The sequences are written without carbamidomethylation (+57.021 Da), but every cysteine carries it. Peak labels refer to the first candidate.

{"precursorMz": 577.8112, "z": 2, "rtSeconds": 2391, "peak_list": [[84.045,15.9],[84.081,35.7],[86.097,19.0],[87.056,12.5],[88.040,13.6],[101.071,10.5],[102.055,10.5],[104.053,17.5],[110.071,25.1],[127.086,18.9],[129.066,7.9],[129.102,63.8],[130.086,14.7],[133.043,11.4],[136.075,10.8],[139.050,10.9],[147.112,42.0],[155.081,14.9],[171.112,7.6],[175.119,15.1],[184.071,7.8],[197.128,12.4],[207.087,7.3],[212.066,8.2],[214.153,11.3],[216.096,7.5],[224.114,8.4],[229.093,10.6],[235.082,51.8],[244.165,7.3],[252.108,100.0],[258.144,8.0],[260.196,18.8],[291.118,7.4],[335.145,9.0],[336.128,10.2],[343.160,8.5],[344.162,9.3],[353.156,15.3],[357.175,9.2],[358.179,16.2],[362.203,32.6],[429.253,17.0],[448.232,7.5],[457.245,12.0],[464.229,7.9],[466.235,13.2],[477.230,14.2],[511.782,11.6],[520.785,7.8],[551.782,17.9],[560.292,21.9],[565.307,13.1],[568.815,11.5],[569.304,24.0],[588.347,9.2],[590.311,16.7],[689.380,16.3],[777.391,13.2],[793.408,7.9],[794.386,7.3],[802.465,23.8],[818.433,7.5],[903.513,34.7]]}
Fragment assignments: b2 252.108, y1-H2O 129.102, b2-NH3 235.082, y1 147.112, imm(K-NH3) 84.081, y8 903.513, y3 362.203, imm(H) 110.071, y7 802.465, imm(L/I) 86.097, y5 590.311, y6 689.380, imm(Q-NH3) 84.045, b3 353.156, y1-NH3 130.086, y4 477.230, imm(D) 88.040, b4 466.235, b5 565.307, a1 87.056, y9-H2O²⁺ 511.782, imm(Q) 101.071, b3-NH3 336.128, b3-H2O 335.145, a2 224.114, y2-NH3 258.144, y9²⁺ 520.785, int SQ 216.096, b4-H2O 448.232
Rank 1: NHTLVLDSQK
Match confidence: 99%
Formula: C49H83N15O17; Calculated monoisotopic mass: 1153.6091 Da; Mass error: -1.1 ppm; Bonds covered: 8 of 9; Source protein: Protein RCC2 (RCC2, Q9P258); Taxon: Homo sapiens; Measured neutral mass: 1153.608 Da; Order taken from the database: S8-Q9

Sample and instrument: Organism(s): Homo sapiens. The sample: strain: K562; treatment: none (nuclear proteome); extract: nuclear extract, FASP digest; method: label-free, UPS2 spike-in. Note that fragmentation was by HCD.